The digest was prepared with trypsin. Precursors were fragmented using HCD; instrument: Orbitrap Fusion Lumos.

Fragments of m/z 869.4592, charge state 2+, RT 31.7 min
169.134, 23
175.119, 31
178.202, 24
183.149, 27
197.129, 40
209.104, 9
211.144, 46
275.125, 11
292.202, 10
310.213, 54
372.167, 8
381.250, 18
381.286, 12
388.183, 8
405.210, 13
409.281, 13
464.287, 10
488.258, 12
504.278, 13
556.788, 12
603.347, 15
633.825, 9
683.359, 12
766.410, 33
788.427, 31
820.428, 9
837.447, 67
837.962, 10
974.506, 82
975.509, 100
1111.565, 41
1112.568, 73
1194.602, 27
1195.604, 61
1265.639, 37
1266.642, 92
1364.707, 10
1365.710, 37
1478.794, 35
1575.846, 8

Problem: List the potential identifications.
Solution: VPLVAM(ox)HHAYVVTER
Certainty: 99%
Other candidates: n/a

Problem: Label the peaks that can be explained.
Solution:
169.134,a2
175.119,y1
197.129,b2
292.202,b3-H2O
310.213,b3
372.167,int. HAY
381.250,int. PLVA
381.286,a4
388.183,y3-NH3
405.210,y3
409.281,b4
504.278,y4
603.347,y5
766.410,y6
820.428,y7-NH3
837.447,y7
974.506,y8
975.509,y8 isotope
1111.565,y9
1194.602,y10-CH4SO
1265.639,y11-CH4SO
1364.707,y12-CH4SO